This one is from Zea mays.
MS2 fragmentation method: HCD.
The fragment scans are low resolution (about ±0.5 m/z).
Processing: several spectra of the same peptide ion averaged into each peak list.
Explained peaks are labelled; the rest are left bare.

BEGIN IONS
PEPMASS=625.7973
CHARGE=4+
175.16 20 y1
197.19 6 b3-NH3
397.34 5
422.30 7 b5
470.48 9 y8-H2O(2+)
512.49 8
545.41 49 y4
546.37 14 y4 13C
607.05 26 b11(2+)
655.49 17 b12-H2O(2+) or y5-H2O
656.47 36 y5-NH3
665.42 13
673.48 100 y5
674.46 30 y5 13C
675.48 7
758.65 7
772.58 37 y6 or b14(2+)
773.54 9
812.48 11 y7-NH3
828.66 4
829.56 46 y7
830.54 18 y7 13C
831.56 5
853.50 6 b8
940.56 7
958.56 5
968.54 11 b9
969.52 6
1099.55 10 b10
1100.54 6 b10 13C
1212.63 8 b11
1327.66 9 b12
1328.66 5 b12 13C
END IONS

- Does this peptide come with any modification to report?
  No, nothing to report.

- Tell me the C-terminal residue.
  R, arginine.

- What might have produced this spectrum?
  GVGHAFHFDMLDSEQGVQLQER - very strong, 99%

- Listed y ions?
  y1, y4, y5 and y7.

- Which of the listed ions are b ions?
  b5, b8, b9, b10, b11 and b12.